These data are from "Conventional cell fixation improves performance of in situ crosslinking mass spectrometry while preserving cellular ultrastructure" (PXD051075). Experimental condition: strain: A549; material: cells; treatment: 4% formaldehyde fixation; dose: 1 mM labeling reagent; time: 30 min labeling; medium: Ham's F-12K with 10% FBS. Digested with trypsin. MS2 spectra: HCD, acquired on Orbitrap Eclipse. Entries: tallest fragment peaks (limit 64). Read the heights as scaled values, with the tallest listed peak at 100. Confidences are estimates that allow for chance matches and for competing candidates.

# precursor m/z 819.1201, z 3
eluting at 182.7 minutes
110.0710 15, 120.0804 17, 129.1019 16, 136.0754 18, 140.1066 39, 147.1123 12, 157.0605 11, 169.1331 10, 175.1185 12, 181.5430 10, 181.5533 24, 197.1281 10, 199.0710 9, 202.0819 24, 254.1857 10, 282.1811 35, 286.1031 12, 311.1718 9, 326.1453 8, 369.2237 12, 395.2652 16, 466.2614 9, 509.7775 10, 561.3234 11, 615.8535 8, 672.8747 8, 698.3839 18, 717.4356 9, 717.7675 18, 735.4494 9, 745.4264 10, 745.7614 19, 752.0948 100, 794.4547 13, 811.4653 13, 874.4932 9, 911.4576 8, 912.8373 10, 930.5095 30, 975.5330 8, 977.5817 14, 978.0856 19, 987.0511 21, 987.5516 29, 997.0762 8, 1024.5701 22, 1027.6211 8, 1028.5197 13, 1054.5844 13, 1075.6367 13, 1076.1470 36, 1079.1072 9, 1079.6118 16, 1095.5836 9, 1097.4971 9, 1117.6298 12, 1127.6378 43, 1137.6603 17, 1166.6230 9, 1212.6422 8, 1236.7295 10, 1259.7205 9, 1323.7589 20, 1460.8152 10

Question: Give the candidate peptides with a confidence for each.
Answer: SNPK(prop)IWNVHSVLNVLHSLVDK (confidence 90%)

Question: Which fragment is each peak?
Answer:
147.1123,y1
561.3234,y5
698.3839,y6
811.4653,y7
1024.5701,y9
1137.6603,y10
1236.7295,y11
1323.7589,y12
1460.8152,y13
930.5095,y16++
987.0511,y17++
1079.1072,y18++
1127.6378,y19++
752.0948,y19+++
202.0819,b2
129.1019,y1-H2O
395.2652,PK(prop)I internal
794.4547,PK(prop)IWNV internal
110.0710,H immonium
987.5516,y17++ isotope
1079.6118,y18++ isotope